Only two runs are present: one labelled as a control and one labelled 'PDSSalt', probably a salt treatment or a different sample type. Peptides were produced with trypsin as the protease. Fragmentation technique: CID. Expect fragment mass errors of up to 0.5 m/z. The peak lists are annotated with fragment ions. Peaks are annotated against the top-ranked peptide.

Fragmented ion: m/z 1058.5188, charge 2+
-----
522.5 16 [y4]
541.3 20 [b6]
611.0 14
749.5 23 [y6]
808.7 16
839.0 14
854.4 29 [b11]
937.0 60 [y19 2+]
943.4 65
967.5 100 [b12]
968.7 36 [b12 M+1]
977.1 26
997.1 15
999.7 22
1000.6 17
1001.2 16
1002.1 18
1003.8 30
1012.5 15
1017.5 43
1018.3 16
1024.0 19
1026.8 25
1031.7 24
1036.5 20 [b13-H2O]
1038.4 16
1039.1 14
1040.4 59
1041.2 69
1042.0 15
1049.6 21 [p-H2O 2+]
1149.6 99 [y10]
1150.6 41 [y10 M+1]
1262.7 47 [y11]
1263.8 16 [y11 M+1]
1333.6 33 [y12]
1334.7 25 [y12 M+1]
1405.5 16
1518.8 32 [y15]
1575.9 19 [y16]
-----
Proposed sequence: AGDPEAGGGAALSPTDQVLFSR
Estimated probability: 0.90
Precursor mass error: -0.1 ppm | Measured neutral mass: 2115.023 Da | Order not fixed by the main ion series: A1-D3, P4-A6, G8-A10, S13-D16, Q17-V18, L19-R22